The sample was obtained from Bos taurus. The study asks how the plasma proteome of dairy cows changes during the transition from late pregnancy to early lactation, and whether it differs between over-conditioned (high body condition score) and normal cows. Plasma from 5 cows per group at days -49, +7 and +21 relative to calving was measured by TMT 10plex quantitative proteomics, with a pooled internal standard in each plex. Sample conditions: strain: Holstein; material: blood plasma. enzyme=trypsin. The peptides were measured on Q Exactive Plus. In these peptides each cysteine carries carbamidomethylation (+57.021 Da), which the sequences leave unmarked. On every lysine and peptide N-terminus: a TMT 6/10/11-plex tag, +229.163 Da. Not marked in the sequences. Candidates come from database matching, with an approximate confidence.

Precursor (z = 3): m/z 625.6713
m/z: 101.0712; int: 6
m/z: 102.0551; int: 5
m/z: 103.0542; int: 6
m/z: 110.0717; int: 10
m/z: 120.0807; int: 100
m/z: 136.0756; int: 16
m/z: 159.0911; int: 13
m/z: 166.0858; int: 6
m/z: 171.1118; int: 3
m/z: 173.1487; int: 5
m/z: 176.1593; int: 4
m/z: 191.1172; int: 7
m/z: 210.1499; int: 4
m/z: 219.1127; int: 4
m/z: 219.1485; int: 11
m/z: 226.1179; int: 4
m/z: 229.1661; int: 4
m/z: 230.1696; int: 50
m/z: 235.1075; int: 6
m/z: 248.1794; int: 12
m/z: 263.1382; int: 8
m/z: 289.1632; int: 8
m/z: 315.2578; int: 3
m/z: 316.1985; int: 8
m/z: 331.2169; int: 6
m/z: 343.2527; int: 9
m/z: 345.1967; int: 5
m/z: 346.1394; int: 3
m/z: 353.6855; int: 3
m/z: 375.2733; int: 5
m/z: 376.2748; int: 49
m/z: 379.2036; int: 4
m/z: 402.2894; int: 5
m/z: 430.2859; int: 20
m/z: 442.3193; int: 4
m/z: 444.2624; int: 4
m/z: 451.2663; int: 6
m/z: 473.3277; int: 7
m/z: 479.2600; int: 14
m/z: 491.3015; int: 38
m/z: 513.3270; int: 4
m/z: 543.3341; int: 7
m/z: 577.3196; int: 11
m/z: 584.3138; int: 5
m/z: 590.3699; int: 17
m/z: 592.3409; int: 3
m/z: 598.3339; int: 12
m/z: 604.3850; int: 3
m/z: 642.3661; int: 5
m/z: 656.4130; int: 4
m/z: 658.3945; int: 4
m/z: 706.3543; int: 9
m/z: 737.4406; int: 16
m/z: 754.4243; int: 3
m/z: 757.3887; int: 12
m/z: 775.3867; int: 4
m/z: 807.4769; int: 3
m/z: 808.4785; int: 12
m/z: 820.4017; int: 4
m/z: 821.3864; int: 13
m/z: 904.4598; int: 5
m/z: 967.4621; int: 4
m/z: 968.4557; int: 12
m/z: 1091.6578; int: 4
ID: TVM[+15.9949]EN[+0.9840]FVAFVDK
Estimated confidence: confident
Elemental formula: C80[13C]8H137N15[15N]2O25S
Theoretical neutral mass: 1873.9901 Da
Bonds covered: 10 of 11
Species: Bos taurus
Measured neutral mass: 1873.992 Da
Fragment ions:
mz,ion
376.2748,y1
491.3015,y2
590.3699,y3
737.4406,y4
808.4785,y5
331.2169,b1
430.2859,b2
577.3196,b3
821.3864,b5
968.4557,b6
642.3661,b4-CH4SO
757.3887,b5-CH4SO
904.4598,b6-CH4SO
402.2894,a2
171.1118,int. VA
191.1172,int. AF-CO
219.1127,int. AF
102.0551,imm. E
120.0807,imm. F
230.1696,intact tag